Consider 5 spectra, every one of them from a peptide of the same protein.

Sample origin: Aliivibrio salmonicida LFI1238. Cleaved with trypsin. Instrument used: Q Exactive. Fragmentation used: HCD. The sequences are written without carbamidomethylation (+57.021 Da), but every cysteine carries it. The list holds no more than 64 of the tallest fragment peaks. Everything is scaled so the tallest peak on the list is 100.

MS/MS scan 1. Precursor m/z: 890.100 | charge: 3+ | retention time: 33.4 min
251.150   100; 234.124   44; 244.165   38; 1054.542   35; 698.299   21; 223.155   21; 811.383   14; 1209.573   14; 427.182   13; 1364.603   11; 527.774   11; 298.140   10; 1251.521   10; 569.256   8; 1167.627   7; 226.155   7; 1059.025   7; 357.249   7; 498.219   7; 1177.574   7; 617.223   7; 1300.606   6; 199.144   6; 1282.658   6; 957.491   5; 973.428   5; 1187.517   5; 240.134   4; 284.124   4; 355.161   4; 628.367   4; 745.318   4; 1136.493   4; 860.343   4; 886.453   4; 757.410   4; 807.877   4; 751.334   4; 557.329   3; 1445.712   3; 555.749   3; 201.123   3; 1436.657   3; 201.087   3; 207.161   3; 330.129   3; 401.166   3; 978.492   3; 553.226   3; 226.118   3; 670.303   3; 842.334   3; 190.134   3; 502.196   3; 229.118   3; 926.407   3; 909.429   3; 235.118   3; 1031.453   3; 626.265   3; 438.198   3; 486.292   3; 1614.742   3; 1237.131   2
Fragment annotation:
201.09	EA internal
201.12	DL-CO internal
223.16	a2
226.16	y2-H2O
229.12	DL internal
235.12	HP internal
244.17	y2
251.15	b2
284.12	PGE internal
298.14	PAE internal
330.13	AEE internal
355.16	PGEA internal
357.25	y3
401.17	AEEA internal
427.18	PAEE internal
486.29	y4
498.22	PAEEA internal
502.20	PGEAM[Oxidation] internal
527.77	y10²⁺
555.75	b10²⁺
557.33	y5
569.26	PAEEAA internal
617.22	PGEAM[Oxidation]D internal
628.37	y6
751.33	b13²⁺
757.41	y7
807.88	b14²⁺
886.45	y8
957.49	y9
1054.54	y10
1167.63	y11
1177.57	y22-CH4SO²⁺
1209.57	y22²⁺
1282.66	y12
1445.71	y13
1614.74	b14
Sequences that fit:
- IHPGEAM[Oxidation]DKDLYDLPAEEAAEIPK (prob. 99%)

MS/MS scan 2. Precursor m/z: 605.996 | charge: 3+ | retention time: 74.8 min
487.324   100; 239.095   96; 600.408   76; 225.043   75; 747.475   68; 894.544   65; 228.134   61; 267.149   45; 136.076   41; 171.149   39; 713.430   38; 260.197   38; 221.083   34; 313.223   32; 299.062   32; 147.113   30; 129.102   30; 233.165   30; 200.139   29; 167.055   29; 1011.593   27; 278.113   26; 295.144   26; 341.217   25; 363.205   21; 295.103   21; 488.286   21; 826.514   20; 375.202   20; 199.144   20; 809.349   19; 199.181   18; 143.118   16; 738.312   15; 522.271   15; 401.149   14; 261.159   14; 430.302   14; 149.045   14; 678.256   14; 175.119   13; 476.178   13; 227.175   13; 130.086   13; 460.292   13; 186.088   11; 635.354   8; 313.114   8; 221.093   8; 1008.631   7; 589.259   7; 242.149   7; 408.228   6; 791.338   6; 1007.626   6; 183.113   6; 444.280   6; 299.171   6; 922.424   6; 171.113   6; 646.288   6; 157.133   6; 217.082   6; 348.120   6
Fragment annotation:
129.10	y1-H2O
130.09	y1-NH3
136.08	Y immonium
147.11	y1
221.09	b2
228.13	GGL internal
260.20	y2
278.11	b3
341.22	IGGI internal
348.12	SEM internal
375.20	FIGG internal
408.23	IFF internal
430.30	y4
487.32	y5
589.26	b6-H2O
600.41	y6
738.31	b7
747.48	y7
791.34	b8-H2O
809.35	b8
894.54	y8
922.42	b9
1007.63	y9
1008.63	y9 13C
Sequences that fit:
- YGGLSEMAIFFIGGIIK (prob. 99%)

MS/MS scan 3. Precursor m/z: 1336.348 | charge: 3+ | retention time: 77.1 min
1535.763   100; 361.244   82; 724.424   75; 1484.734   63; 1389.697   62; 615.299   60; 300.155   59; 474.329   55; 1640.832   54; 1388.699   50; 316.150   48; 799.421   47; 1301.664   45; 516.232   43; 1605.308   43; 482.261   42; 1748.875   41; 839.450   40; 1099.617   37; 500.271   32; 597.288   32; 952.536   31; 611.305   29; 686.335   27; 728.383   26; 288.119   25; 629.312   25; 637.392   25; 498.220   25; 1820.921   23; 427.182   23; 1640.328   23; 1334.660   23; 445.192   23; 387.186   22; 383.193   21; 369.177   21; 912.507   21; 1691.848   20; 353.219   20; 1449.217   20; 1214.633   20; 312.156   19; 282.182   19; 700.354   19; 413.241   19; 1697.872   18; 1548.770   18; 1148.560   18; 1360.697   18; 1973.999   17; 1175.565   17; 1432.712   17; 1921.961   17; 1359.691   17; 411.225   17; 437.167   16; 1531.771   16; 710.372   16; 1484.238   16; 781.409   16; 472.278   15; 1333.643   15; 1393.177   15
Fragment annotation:
288.12	AES internal
300.16	b3
316.15	SLD internal
361.24	y3
369.18	b4-H2O
387.19	b4
411.23	y7-H2O²⁺
413.24	LDIA internal
437.17	FSSD internal
445.19	ESLD internal
472.28	a5
474.33	y4
482.26	b5-H2O
500.27	b5
597.29	b6-H2O
615.30	b6
637.39	y5
686.34	y12-NH3²⁺
710.37	b7-H2O
724.42	y6
728.38	b7
781.41	b8-H2O
799.42	b8
839.45	y7
912.51	b9
952.54	y8
1214.63	y10
1301.66	y11
1334.66	y24²⁺
1388.70	y12
1389.70	y12 13C
1484.24	y27²⁺
1535.76	y13
1640.33	y30²⁺
1640.83	y30²⁺ 13C
1691.85	y15
1697.87	b16
1748.88	y16
1921.96	b36-H2O²⁺
1974.00	b18
Sequences that fit:
- VAESLDIALQALDSDREFLTAGGVFSSDFIDSYITLK (prob. 99%)

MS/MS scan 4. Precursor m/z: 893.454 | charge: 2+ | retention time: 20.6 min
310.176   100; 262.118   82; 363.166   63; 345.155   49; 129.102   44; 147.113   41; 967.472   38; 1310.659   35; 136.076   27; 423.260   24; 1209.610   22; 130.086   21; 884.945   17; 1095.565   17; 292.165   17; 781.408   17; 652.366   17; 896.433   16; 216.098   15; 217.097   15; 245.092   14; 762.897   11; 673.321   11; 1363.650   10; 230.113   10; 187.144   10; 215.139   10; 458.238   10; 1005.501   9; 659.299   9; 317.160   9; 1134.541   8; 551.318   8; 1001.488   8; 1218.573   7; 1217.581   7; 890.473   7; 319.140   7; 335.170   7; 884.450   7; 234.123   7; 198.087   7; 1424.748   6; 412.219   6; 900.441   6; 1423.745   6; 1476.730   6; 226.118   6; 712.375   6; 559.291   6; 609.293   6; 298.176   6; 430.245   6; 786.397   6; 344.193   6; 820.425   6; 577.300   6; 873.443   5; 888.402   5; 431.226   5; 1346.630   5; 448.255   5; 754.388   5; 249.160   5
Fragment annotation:
129.10	y1-H2O
130.09	y1-NH3
136.08	Y immonium
147.11	y1
187.14	TL-CO internal
198.09	NT-H2O internal
215.14	TL internal
216.10	NT internal
230.11	TQ internal
234.12	a2
245.09	b2-NH3
262.12	b2
292.17	y2-H2O
310.18	y2
335.17	a3
344.19	TNK internal
345.16	b3-H2O
363.17	b3
423.26	y3
458.24	b4-H2O
551.32	y4
559.29	b5-H2O
577.30	b5
609.29	b11-H2O²⁺
652.37	y5
712.38	y12²⁺
754.39	y13-NH3²⁺
762.90	y13²⁺
781.41	y6
873.44	b8-NH3
884.45	precursor-H2O²⁺
884.95	precursor-NH3²⁺
890.47	b8
896.43	y7
967.47	y8
1005.50	b9
1095.57	y9
1134.54	b10
1209.61	y10
1217.58	b11-H2O
1218.57	b11-NH3
1310.66	y11
1346.63	b12-NH3
1363.65	b12
1423.75	y12
1424.75	y12 13C
1476.73	b13
Sequences that fit:
- FNTLTNKADETQIYK (prob. 99%)

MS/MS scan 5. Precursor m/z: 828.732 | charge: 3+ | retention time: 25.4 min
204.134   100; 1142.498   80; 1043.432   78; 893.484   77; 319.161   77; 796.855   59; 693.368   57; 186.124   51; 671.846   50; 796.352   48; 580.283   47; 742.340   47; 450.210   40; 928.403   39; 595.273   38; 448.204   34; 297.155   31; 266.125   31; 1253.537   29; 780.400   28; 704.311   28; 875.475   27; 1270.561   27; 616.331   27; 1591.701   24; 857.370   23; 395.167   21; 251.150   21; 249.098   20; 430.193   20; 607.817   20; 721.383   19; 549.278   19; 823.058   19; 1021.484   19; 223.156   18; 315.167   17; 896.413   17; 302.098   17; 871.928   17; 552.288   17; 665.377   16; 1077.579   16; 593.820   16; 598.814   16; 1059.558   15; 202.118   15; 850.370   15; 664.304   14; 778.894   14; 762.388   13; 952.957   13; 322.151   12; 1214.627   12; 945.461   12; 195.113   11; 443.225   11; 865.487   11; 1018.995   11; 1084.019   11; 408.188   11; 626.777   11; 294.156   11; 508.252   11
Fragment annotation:
186.12	b2
204.13	y2
223.16	HI-CO internal
251.15	HI internal
266.13	QH internal
297.16	b3-H2O
302.10	DAD internal
315.17	b3
319.16	y3
322.15	PSH internal
395.17	EQH internal
430.19	y4-H2O
443.23	b4
448.20	y4
450.21	PSHQ internal
508.25	EQHI internal
549.28	PSHQV internal
552.29	a5
580.28	b5
595.27	y5
598.81	b11-H2O²⁺
607.82	b11²⁺
626.78	y11-H2O²⁺
664.30	PSHQVD internal
665.38	a6
671.85	b12²⁺
693.37	b6
704.31	y12²⁺
721.38	b13²⁺
742.34	y6
762.39	b7-H2O
778.89	b14²⁺
780.40	b7
796.35	y14²⁺
796.86	y14²⁺ 13C
823.06	precursor-NH3³⁺
857.37	y7
865.49	a8
871.93	b16²⁺
875.48	b8-H2O
893.48	b8
896.41	y16²⁺
928.40	y8
945.46	b17²⁺
952.96	y17²⁺
1019.00	b18²⁺
1021.48	y18²⁺
1043.43	y9
1059.56	b10-H2O
1142.50	y10
1214.63	b11
1253.54	y11-NH3
1270.56	y11
1591.70	y14
Sequences that fit:
- GKEQHISIPSHQVDADFFEDGK (prob. 99%)

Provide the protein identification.
Glutamine synthetase (glnA, B6EGQ9).

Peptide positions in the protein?
GKEQHISIPSHQVDADFFEDGK (27-48), FNTLTNKADETQIYK (226-240), YGGLSEMAIFFIGGIIK (288-304), IHPGEAMDKDLYDLPAEEAAEIPK (387-410), VAESLDIALQALDSDREFLTAGGVFSSDFIDSYITLK (411-447).

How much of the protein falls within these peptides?
115 of the 469 residues, or 25%.